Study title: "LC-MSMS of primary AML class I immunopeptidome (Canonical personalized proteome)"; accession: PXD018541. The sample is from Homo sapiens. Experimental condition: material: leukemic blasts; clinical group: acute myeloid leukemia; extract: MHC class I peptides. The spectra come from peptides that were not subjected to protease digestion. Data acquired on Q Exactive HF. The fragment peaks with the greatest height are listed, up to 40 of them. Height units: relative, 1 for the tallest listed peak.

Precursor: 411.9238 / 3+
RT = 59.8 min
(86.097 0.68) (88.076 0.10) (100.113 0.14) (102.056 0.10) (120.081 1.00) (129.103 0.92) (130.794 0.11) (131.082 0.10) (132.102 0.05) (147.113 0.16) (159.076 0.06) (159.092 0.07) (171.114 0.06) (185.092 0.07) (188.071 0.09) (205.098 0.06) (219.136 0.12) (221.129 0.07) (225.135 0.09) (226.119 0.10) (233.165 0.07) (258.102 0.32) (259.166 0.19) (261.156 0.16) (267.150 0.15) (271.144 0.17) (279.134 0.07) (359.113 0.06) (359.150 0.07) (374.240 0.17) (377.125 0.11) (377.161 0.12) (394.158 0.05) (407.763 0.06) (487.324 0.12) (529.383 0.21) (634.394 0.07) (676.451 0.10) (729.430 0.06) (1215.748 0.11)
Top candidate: ETLKKFLLNK (confidence 99%)
Modified residues: none
Calculated mass: 1232.7493 Da
Share of listed intensity explained: 54%
Bonds covered: 5 of 9
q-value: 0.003
Taxon: Homo sapiens
Fragment ions:
(86.097 0.68)(imm(L/I)) (88.076 0.10)(unknown) (100.113 0.14)(unknown) (102.056 0.10)(a1) (120.081 1.00)(imm(F)) (129.103 0.92)(y1-H2O) (130.794 0.11)(unknown) (131.082 0.10)(y2 2+) (132.102 0.05)(unknown) (147.113 0.16)(y1) (159.076 0.06)(unknown) (159.092 0.07)(unknown) (171.114 0.06)(unknown) (185.092 0.07)(unknown) (188.071 0.09)(unknown) (205.098 0.06)(unknown) (219.136 0.12)(unknown) (221.129 0.07)(unknown) (225.135 0.09)(unknown) (226.119 0.10)(unknown) (233.165 0.07)(unknown) (258.102 0.32)(unknown) (259.166 0.19)(unknown) (261.156 0.16)(y2) (267.150 0.15)(unknown) (271.144 0.17)(unknown) (279.134 0.07)(unknown) (359.113 0.06)(unknown) (359.150 0.07)(unknown) (374.240 0.17)(y3) (377.125 0.11)(unknown) (377.161 0.12)(unknown) (394.158 0.05)(unknown) (407.763 0.06)(unknown) (487.324 0.12)(y4) (529.383 0.21)(unknown) (634.394 0.07)(y5) (676.451 0.10)(unknown) (729.430 0.06)(b6-H2O) (1215.748 0.11)(unknown)